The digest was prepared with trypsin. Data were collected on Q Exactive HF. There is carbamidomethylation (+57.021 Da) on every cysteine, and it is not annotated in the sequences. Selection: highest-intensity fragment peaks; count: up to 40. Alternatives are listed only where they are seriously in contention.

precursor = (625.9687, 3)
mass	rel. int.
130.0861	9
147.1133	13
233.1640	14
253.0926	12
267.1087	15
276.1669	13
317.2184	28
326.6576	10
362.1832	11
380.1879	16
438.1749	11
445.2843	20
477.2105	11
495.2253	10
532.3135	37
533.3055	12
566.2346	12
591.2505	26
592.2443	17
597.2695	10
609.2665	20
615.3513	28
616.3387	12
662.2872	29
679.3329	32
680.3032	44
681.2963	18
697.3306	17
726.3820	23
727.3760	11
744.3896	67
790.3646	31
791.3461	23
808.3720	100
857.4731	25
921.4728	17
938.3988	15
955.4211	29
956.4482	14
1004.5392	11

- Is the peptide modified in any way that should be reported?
  Yes: oxidation on M11.

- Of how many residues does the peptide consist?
  It has 17 residues.

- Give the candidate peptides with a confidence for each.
  ELHDNAQFIEM(+15.99)SGAGLK, probability 99%

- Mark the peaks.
  y1: 147.1133
y3: 317.2184
y5: 445.2843
y6: 532.3135
y7: 679.3329
y9: 921.4728
b3: 380.1879
b4: 495.2253
b5: 609.2665
b6: 680.3032
b7: 808.3720
b8: 955.4211
y1-17: 130.0861
y7-64: 615.3513
y8-64: 744.3896
y8-18: 790.3646
y9-64: 857.4731
y10-64: 1004.5392
b3-18: 362.1832
b4-18: 477.2105
b5-18: 591.2505
b5-17: 592.2443
b6-18: 662.2872
b7-17: 791.3461
b8-17: 938.3988
internal-HD: 253.0926
internal-HDNA: 438.1749